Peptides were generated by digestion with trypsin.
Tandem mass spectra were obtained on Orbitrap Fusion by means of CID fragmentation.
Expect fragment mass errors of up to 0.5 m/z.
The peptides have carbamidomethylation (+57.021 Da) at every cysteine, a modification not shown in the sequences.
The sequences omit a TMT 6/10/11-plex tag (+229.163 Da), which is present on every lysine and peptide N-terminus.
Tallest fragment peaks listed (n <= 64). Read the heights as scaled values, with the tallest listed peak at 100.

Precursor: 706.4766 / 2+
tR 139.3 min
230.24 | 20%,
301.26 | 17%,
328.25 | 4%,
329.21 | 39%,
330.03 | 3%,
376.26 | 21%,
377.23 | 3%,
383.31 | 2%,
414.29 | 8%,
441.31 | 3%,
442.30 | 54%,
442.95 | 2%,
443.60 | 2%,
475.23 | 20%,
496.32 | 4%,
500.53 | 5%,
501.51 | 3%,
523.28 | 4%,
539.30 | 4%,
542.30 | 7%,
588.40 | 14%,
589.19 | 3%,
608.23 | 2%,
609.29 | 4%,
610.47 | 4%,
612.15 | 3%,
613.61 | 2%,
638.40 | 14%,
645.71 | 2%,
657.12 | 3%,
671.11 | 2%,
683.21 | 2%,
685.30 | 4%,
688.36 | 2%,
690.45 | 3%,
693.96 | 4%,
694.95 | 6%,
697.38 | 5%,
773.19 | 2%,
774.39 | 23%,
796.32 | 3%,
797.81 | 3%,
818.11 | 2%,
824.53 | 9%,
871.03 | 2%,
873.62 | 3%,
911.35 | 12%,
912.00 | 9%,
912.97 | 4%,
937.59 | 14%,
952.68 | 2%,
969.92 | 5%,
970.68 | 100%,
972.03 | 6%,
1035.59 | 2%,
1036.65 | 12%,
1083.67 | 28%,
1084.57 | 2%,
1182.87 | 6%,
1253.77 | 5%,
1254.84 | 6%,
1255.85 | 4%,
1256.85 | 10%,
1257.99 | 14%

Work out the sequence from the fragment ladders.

From precursor m/z 706.4766 and charge 2+, the neutral mass comes to 1410.939 Da.

Take water plus a proton (19.018) as the start and read the y series from the C-terminus:
y1 376.26: +357.24 = K(+229.16)
y2 475.23: +98.97 = V
y3 588.40: +113.17 = L/I
y4 774.39: +185.99 = W
y5 873.62: +99.23 = V
y6 970.68: +97.06 = P
y7 1083.67: +112.99 = L/I
Step from the last y ion to MH+: 328.28 = V with the terminal +229.16

Starting from a proton (1.007), the b series reads from the N-terminus:
b1 329.21: +328.20 = V with the terminal +229.16
b2 442.30: +113.09 = L/I
b3 539.30: +97.00 = P
b4 638.40: +99.10 = V
b5 824.53: +186.13 = W
b6 937.59: +113.06 = L/I
b7 1036.65: +99.06 = V
Interval from the last b ion to the full peptide (MH+ less H2O): 357.29 = K(+229.16)

Matched peptide: VLPVWLVK. Calculated mass: 1410.937 Da. The mass differences alone cannot distinguish L from I.

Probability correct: 0.99
Peak identities:
301.26 → a1
329.21 → b1
376.26 → y1
377.23 → y1 iso1
414.29 → a2
442.30 → b2
475.23 → y2
539.30 → b3
542.30 → y7²⁺
588.40 → y3
638.40 → b4
774.39 → y4
824.53 → b5
873.62 → y5
937.59 → b6
970.68 → y6
1036.65 → b7
1083.67 → y7
1084.57 → y7 iso1